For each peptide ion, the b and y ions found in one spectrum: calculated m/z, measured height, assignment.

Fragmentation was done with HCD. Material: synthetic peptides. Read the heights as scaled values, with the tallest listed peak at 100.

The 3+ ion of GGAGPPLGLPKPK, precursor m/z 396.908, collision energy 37
147.11 22 y1
235.16 8 y4++
243.11 4 b4
244.17 98 y2
340.16 100 b5
372.26 7 y3
437.21 12 b6
469.31 30 y4
607.32 7 b8
639.42 15 y6
752.50 5 y7

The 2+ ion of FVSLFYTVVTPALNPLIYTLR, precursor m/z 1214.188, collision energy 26
175.12 2 y1
247.14 2 b2
334.18 7 b3
389.25 2 y3
447.26 2 b4
552.31 7 y4
665.40 2 y5
757.39 2 b6
858.44 2 b7
875.53 10 y7
957.51 6 b8
989.58 9 y8
1056.58 2 b9
1102.66 2 y9
1270.75 100 y11
1371.80 66 y12
1470.87 65 y13
1569.94 20 y14
1670.98 22 y15
1834.05 11 y16
1981.12 2 y17

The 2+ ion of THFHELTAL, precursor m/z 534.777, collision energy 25
132.10 32 y1
203.14 37 y2
239.11 25 b2
304.19 15 y3
326.65 7 b5++
383.19 24 b6++
433.71 78 b7++
469.23 100 b8++
484.25 9 y8++
523.24 9 b4
652.28 24 b5
765.37 35 b6
830.44 16 y7
866.42 30 b7
937.45 26 b8

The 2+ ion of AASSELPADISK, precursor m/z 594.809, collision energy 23
143.08 16 b2
147.11 2 y1
230.11 12 b3
234.14 9 y2
315.68 2 y6++
317.15 3 b4
347.23 3 y3
372.22 1 y7++
436.74 2 y8++
446.19 14 b5
462.26 2 y4
480.26 2 y9++
523.77 19 y10++
533.29 2 y5
559.27 19 b6
630.35 100 y6
727.36 1 b8
743.43 41 y7
842.39 1 b9
872.47 22 y8
955.47 3 b10
959.50 20 y9
1042.51 1 b11
1046.54 26 y10
1117.57 1 y11

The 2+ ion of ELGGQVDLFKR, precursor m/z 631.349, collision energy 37
175.12 54 y1
243.13 12 b2
300.16 3 b3
303.21 16 y2
339.70 3 y5++
389.23 4 y6++
450.28 27 y3
453.26 2 y7++
481.77 6 y8++
485.24 2 b5
510.29 15 y9++
563.37 71 y4
566.83 4 y10++
678.39 90 y5
777.46 66 y6
905.52 14 y7
962.54 20 y8
1019.56 100 y9
1132.65 2 y10

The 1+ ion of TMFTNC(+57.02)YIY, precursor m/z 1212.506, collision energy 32
233.10 100 b2
295.17 10 y2
481.21 31 b4
595.25 47 b5
755.29 39 b6
918.35 7 b7

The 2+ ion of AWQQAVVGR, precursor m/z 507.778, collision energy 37
175.12 26 y1
232.14 29 y2
258.12 39 b2
331.21 37 y3
386.18 6 b3
430.28 34 y4
501.31 72 y5
585.28 1 b5
629.37 82 y6
757.43 100 y7

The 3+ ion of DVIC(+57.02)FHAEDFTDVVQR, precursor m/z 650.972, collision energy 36
175.12 37 y1
215.10 66 b2
303.18 22 y2
328.19 7 b3
402.25 58 y3
488.22 7 b4
501.31 94 y4
616.34 80 y5
658.82 53 y11++
717.39 52 y6
732.35 14 y12++
772.34 9 b6
812.36 29 y13++
843.38 4 b7
864.46 46 y7
868.91 27 y14++
972.42 5 b8
979.48 39 y8
1087.45 12 b9
1108.53 62 y9
1179.56 100 y10
1234.52 2 b10
1316.62 21 y11
1335.57 2 b11
1463.69 6 y12

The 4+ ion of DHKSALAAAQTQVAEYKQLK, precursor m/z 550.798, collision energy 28
147.11 9 y1
253.09 13 b2
260.20 5 y2
326.67 21 b6++
340.21 6 y5++
362.19 36 b7++
365.52 7 b11+++
381.19 4 b3
388.26 5 y3
397.71 55 b8++
403.23 3 y10+++
433.23 30 b9++
440.25 15 y7++
445.91 5 y11+++
469.59 8 y12+++
489.78 10 y8++
493.27 8 y13+++
497.26 22 b10++
516.35 7 y4
516.95 6 y14+++
539.26 16 b5
547.78 10 b11++
553.81 14 y9++
604.34 90 y10++
611.81 15 b12++
650.03 6 y18+++
652.34 19 b6
661.35 8 b13++
668.37 76 y11++
679.41 12 y5
703.89 100 y12++
723.38 27 b7
739.40 80 y13++
774.92 57 y14++
794.42 18 b8
808.46 21 y6
865.45 11 b9
879.49 41 y7
978.56 17 y8
1106.62 4 y9
1207.67 5 y10

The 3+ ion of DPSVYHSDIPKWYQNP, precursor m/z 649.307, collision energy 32
116.07 100 y1
213.09 37 b2
230.11 10 y2
300.12 10 b3
399.19 7 b4
786.34 14 b7
858.90 13 b14++
901.37 27 b8
1014.45 48 b9

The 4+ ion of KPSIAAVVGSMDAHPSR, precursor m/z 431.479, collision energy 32
157.10 9 b3++
175.12 28 y1
226.15 10 b2
248.63 8 y4++
262.15 6 y2
284.15 10 y5++
313.19 2 b3
341.67 11 y6++
359.20 100 y3
407.19 18 y7++
412.26 4 b9++
426.27 7 b4
450.70 22 y8++
479.21 65 y9++
496.26 33 y4
497.31 12 b5
528.75 16 y10++
567.30 35 y5
568.35 77 b6
667.41 60 b7
682.33 42 y6
813.37 11 y7
900.40 6 y8
957.42 11 y9
1056.49 2 y10

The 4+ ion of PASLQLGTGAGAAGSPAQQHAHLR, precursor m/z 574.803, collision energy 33
169.10 9 b2
175.12 12 y1
256.13 7 b3
288.20 8 y2
317.18 1 y5++
353.19 8 y9+++
369.21 6 b4
381.21 1 y6++
382.20 6 y10+++
401.21 1 y11+++
424.89 1 y12+++
425.26 13 y3
445.24 5 y7++
480.76 8 y8++
491.26 1 y15+++
496.30 16 y4
497.27 26 b5
510.26 2 y16+++
529.29 100 y9++
572.80 22 y10++
601.31 72 y11++
610.36 12 b6
633.36 16 y5
636.83 63 y12++
667.38 4 b7
672.35 15 y13++
700.86 39 y14++
736.38 6 y15++
761.42 11 y6
764.89 8 y16++
768.43 3 b8
815.41 1 y17++
825.45 10 b9
843.92 2 y18++
889.48 7 y7
896.48 2 b10
900.47 1 y19++
953.51 8 b11
960.51 4 y8
1024.54 2 b12
1057.56 12 y9
1144.60 1 y10
1201.62 2 y11
1272.66 1 y12

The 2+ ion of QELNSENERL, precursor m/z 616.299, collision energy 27
132.10 2 y1
258.11 45 b2
288.20 15 y2
371.19 20 b3
417.25 14 y3
431.21 11 y7++
485.24 4 b4
487.75 13 y8++
531.29 42 y4
550.75 17 b9++
572.27 1 b5
660.33 40 y5
747.36 96 y6
861.41 100 y7
974.49 94 y8
1103.53 14 y9